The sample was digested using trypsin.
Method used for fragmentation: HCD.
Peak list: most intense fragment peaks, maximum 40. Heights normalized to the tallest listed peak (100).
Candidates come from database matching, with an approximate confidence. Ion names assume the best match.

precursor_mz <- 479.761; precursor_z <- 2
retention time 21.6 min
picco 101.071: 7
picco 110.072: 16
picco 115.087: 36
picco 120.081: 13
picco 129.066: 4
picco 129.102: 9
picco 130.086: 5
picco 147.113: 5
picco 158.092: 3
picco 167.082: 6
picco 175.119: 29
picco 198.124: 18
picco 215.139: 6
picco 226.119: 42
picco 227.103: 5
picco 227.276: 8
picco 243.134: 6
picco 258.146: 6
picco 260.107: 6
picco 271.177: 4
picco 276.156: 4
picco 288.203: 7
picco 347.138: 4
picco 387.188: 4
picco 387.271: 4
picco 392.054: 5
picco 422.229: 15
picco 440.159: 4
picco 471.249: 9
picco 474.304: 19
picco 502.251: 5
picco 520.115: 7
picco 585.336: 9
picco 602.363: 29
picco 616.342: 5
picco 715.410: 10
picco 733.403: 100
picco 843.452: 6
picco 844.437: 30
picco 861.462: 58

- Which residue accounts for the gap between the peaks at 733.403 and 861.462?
  The gap equals 128.059 and corresponds to glutamine (Q), which has a residue mass of 128.059.

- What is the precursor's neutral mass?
  The expression (m/z − 1.00728) × 2 evaluates to 957.507 Da.

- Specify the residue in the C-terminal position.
  R, that is, arginine.

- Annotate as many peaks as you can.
  y1 175.119 | y2 288.203 | y3 387.271 | y4 474.304 | y5 602.363 | y6 733.403 | y7 861.462 | b2 226.119 | y1-NH3 158.092 | y2-NH3 271.177 | y5-NH3 585.336 | y7-H2O 843.452 | y7-NH3 844.437 | y7-H2O^2+ 422.229 | a2 198.124 | precursor-NH3^2+ 471.249 | internal-QM 260.107 | internal-MQS 347.138 | Q immonium 101.071

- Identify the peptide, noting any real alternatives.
  PQMQSVLR (99%)

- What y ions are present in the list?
  y1, y2, y3, y4, y5, y6 and y7.